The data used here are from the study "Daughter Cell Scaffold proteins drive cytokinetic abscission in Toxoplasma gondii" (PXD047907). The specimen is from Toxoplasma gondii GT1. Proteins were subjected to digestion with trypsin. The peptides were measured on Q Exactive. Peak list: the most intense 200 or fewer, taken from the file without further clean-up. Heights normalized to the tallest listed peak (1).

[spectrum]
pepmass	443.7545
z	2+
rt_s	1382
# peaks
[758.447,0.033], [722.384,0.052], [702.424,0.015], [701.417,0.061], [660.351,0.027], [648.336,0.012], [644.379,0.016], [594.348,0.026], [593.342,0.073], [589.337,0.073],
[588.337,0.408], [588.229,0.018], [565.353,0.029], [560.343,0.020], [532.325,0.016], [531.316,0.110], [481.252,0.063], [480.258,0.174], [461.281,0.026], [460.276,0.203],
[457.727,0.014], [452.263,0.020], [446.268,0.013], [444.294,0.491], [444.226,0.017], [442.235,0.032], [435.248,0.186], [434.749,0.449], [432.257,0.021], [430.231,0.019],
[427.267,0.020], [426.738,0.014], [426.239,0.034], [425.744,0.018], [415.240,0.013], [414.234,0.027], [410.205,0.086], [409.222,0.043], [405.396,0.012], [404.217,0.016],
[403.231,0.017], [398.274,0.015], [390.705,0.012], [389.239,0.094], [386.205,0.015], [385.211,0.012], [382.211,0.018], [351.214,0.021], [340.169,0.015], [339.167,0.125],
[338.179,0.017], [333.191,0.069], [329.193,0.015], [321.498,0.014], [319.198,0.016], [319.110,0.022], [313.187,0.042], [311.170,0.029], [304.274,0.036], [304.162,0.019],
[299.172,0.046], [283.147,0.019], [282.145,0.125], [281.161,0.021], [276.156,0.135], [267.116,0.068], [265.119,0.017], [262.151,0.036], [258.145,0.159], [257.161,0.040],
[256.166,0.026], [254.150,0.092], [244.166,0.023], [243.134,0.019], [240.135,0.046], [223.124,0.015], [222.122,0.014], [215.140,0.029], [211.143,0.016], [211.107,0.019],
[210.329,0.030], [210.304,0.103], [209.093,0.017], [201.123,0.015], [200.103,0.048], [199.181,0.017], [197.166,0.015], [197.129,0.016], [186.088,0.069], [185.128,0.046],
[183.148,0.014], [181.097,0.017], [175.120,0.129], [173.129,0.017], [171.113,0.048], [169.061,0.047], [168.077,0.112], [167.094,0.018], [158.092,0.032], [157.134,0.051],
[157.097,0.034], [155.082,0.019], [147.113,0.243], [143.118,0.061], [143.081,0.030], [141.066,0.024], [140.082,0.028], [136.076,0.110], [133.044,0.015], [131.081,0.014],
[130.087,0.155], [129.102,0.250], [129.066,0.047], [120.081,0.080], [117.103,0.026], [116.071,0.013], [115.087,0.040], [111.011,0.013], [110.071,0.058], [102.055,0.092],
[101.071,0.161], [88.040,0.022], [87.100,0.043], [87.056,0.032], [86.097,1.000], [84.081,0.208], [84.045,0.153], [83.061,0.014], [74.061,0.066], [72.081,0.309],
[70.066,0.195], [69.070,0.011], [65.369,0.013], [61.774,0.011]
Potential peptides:
* QGLGAALEK (99%)
Mods: none; Calculated monoisotopic mass: 885.4920 Da; Precursor error: +2.8 ppm; Explained intensity: 65%; Bond coverage: 8 of 8; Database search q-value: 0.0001; Residues whose order the peaks leave open: none
Annotated peaks:
immonium E-H2O 84.045
immonium K-NH3 84.081
immonium L/I 86.097
immonium L/I isotope 87.100
a1 101.071
immonium E 102.055
internal-AA-CO 115.087
internal-GA 129.066
y1-H2O 129.102
y1-NH3 130.087
internal-AA 143.081
internal-GL-CO 143.118
y1 147.113
internal-AL-CO 157.134
a2 158.092
b2-H2O 168.077
b2-NH3 169.061
internal-GL 171.113
internal-AL 185.128
b2 186.088
internal-GAA 200.103
internal-LE-CO 215.140
internal-LE 243.134
internal-AAL 256.166
y2-H2O 258.145
y2 276.156
b3-H2O 281.161
b3-NH3 282.145
b3-NH3 isotope 283.147
b3 299.172
internal-LGAA 313.187
b4-NH3 339.167
b4-NH3 isotope 340.169
y7(2+) 351.214
internal-AALE 385.211
y3 389.239
b5-H2O 409.222
b5-NH3 410.205
parent-H2O(2+) 434.749
parent-H2O(2+) isotope 435.248
y4 460.276
y4 isotope 461.281
b6-H2O 480.258
y5 531.316
y6 588.337
y6 isotope 589.337
b7-H2O 593.342
b7-H2O isotope 594.348
y7 701.417
y7 isotope 702.424
b8-H2O 722.384
y8 758.447